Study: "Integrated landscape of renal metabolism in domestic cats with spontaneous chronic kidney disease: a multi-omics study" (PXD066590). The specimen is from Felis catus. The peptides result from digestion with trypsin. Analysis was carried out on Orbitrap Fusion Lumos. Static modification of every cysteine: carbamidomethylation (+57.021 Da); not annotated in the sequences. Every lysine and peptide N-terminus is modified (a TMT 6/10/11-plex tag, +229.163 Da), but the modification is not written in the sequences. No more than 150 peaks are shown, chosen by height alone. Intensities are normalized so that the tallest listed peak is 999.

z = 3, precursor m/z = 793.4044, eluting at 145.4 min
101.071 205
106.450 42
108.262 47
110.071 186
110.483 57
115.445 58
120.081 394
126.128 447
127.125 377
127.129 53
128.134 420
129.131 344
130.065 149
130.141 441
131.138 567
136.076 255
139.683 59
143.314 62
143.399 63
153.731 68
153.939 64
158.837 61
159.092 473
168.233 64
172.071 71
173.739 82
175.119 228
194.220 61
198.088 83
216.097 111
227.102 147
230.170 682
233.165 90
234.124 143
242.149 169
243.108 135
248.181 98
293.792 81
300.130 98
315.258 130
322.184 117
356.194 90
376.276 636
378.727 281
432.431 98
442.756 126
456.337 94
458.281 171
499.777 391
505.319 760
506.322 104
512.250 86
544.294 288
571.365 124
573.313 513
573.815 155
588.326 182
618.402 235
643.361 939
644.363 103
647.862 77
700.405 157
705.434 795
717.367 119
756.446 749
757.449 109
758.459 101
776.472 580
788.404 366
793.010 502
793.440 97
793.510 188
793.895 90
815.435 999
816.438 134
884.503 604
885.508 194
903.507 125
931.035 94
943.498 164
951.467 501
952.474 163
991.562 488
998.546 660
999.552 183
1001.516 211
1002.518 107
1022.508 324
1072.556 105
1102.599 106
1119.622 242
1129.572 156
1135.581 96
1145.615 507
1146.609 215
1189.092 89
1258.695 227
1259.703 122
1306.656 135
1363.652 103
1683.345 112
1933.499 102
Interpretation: VELEDWAGNLAYAEYHLR - near certain, 99%
Mods: only the fixed ones
Chemical formula: C106[13C]4H161N26[15N]O32
Precursor error: +0.3 ppm
Share of listed intensity explained: 36%
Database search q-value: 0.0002
Peak labels: 175.119: y_1+ | 588.326: y_4+ | 717.367: y_5+ | 788.404: y_6+ | 951.467: y_7+ | 1022.508: y_8+ | 1135.581: y_9+ | 1306.656: y_11+ | 458.281: b_2+ | 571.365: b_3+ | 700.405: b_4+ | 815.435: b_5+ | 1001.516: b_6+ | 1072.556: b_7+ | 1129.572: b_8+ | 243.108: int(AGN) | 356.194: int(AGNL) | 110.071: imm H | 136.076: imm Y | 159.092: imm W | 230.170: whole tag | 126.128: tag reporter | 127.125: tag reporter | 127.129: tag reporter | 128.134: tag reporter | 129.131: tag reporter | 130.141: tag reporter | 131.138: tag reporter | 816.438: b_5+ iso1 | 952.474: y_7+ iso1 | 1002.518: b_6+ iso1